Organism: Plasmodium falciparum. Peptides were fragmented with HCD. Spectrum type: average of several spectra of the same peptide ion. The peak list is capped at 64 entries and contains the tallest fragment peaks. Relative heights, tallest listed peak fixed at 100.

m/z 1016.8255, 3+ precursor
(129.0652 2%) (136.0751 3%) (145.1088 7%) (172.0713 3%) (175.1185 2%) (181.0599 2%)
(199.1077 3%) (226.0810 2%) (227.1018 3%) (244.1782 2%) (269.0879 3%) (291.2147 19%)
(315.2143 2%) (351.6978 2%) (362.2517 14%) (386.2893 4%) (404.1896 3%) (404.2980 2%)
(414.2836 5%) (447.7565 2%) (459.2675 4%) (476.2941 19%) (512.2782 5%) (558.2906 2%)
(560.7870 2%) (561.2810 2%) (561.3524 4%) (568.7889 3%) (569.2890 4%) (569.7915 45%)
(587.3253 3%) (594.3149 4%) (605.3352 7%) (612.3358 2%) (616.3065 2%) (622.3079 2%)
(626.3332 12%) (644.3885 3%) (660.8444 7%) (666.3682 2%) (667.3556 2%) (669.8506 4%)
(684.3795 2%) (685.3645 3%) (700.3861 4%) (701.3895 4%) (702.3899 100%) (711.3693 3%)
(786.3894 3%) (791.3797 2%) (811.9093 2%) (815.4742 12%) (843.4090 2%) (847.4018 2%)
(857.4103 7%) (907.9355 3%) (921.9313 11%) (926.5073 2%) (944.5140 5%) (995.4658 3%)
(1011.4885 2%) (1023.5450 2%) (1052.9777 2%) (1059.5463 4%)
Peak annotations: 291.2147 is y1 +K(+144.10), 362.2517 is y2 +A, 476.2941 is y3 +N, 605.3352 is y4 +E, 702.3899 is y5 +P, 351.6978 is y5²⁺, 815.4742 is y6 +L, 944.5140 is y7 +E, 1059.5463 is y8 +D, 622.3079 is b4, 447.7565 is b5²⁺ +K(+144.10), 1023.5450 is b6 +E, 512.2782 is b6²⁺, 569.7915 is b7²⁺ +D, 626.3332 is b8²⁺ +I, 669.8506 is b9²⁺ +S, 857.4103 is b12²⁺ +TC(+57.02)N, 921.9313 is b13²⁺ +E, 995.4658 is b14²⁺ +F, 1052.9777 is b15²⁺ +D, 459.2675 is y3-NH3, 587.3253 is y4-H2O, 684.3795 is y5-H2O, 685.3645 is y5-NH3, 926.5073 is y7-H2O, 560.7870 is b7-H2O²⁺, 561.2810 is b7-NH3²⁺, 660.8444 is b9-H2O²⁺, 711.3693 is b10-H2O²⁺, 791.3797 is b11-H2O²⁺, 594.3149 is a4, 199.1077 is PE-CO internal, 227.1018 is PE internal, 145.1088 is intact tag
Best match: (+144.10)-FSGWK(+144.10)EDISTC(+57.02)NEFDELPENAK(+144.10) (high, 99%)
PTMs: an iTRAQ 4-plex tag on the N-terminus, an iTRAQ 4-plex tag on K5, carbamidomethylation on C11 and an iTRAQ 4-plex tag on K22
Backbone bonds with an ion: 16 of 21
From protein: Adenylosuccinate synthetase (Adss, Q8IDF6)
Position in protein: 386-407
Species: Plasmodium falciparum
Residues the ladder does not order: F1-W4, T10-N12